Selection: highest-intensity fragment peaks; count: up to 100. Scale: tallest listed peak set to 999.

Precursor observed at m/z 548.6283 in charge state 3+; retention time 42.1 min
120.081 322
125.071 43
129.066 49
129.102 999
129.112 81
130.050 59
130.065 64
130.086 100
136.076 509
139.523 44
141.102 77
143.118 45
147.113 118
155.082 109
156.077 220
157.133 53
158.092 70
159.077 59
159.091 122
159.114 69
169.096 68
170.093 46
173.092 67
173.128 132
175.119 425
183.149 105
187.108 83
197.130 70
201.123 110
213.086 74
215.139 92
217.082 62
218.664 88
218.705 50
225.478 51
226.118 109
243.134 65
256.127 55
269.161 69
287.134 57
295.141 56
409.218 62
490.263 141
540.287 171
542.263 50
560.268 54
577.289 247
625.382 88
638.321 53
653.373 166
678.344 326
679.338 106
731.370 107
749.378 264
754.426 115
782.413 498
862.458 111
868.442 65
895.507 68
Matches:
  APRSQLEIATSSVER, confident, 99%
Modified residues: none | Formula: C68H118N22O25 | Theoretical neutral mass: 1642.8638 Da | Bond coverage: 9 of 14 | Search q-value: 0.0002
Fragment annotation: [(129.112, "imm R"), (141.102, "a2+"), (158.092, "y1-NH3+"), (169.096, "b2+"), (175.119, "y1+"), (287.134, "y2-NH3+"), (490.263, "y4+"), (540.287, "b5+"), (560.268, "y5-NH3+"), (577.289, "y5+"), (625.382, "a6+"), (653.373, "b6+"), (678.344, "y6+"), (731.370, "y7-H2O+"), (749.378, "y7+"), (782.413, "b7+"), (862.458, "y8+"), (895.507, "b8+")]

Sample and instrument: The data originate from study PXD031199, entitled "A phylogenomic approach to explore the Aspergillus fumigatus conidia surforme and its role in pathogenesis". Experimental condition: material: conidial surface peptides (trypsin shaving); medium: potato dextrose agar. The protein sample was treated with trypsin for digestion. Source instrument: Q Exactive HF.